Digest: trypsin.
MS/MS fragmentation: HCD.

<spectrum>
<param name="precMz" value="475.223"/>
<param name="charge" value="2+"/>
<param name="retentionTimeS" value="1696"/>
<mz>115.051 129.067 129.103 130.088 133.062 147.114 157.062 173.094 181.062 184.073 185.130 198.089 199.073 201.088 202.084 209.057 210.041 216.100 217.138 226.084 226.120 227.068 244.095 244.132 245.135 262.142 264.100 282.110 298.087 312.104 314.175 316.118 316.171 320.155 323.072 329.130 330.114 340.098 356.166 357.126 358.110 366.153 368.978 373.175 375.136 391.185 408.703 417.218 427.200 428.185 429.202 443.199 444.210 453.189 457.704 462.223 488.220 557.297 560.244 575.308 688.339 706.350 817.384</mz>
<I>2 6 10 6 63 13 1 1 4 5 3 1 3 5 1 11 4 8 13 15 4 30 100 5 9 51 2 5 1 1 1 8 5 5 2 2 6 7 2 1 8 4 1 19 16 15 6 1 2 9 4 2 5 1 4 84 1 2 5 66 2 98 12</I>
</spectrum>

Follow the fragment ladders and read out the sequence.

Converting the precursor at m/z 475.223 (2+) to neutral mass gives 948.431 Da.

y ions read from the C-terminal end; the starting point is water plus a proton (19.018):
y1 147.114: +128.096 = K
y2 262.142: +115.028 = D
y3 391.185: +129.043 = E
y4 462.223: +71.038 = A
y5 575.308: +113.085 = L/I
y6 706.350: +131.042 = M
Whole peptide (MH+) minus the last y ion: 243.09 = tentatively D + Q, or E + N, or G + W, order unknown

The b ladder begins at 1.007 (a proton) and is read from the N-terminus:
b2 244.095: +243.088 = tentatively D + Q, or E + N, or G + W, order unknown
b3 375.136: +131.041 = M
b4 488.220: +113.084 = L/I

These singly charged ions give only part of the sequence: [243.088]MLAEDK. Read L as L or I.

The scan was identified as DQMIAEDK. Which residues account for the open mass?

DQ weighs 243.086, for the gap of 243.088.
Whole peptide: calculated 948.422 Da, measured 948.431.

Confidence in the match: very high
Assigned peaks:
129.103	y1-H2O
130.088	y1-NH3
147.114	y1
173.094	internal-AE-CO
185.130	internal-IA
201.088	internal-AE
216.100	a2
217.138	internal-MI-CO
226.084	b2-H2O
227.068	b2-NH3
244.095	b2
244.132	y2-H2O
245.135	internal-MI
262.142	y2
314.175	internal-IAE
316.118	internal-AED
316.171	internal-MIA
357.126	b3-H2O
358.110	b3-NH3
373.175	y3-H2O
375.136	b3
391.185	y3
408.703	y7-H2O²⁺
429.202	internal-IAED
444.210	y4-H2O
462.223	y4
488.220	b4
557.297	y5-H2O
575.308	y5
688.339	y6-H2O
706.350	y6
817.384	y7-NH3